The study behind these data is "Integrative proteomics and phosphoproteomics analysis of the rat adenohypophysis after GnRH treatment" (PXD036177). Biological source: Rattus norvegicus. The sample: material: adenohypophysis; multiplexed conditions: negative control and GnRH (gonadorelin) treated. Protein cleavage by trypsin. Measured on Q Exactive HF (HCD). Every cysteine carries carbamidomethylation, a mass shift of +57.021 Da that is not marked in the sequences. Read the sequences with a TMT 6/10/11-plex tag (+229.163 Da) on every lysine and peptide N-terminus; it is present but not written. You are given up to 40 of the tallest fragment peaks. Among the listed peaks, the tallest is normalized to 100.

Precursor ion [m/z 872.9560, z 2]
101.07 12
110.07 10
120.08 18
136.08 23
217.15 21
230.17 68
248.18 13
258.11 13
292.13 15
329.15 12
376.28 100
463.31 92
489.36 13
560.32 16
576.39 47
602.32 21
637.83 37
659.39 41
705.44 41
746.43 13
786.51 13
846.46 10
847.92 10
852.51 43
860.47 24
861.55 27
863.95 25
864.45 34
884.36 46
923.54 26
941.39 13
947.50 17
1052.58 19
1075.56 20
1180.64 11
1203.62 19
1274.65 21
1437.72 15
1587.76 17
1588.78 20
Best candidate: SCYEDGW(ox)LIK
Estimated probability: 40%
Observed mass: 1743.897 Da
Fragment matches: y1 = 376.28; cleaved tag = 230.17; b5 = 884.36; precursor-H2O^2 isotope = 864.45; precursor-H2O^2 = 863.95; Y immonium = 136.08; b6 = 941.39; y2 = 489.36; y4-H2O = 786.51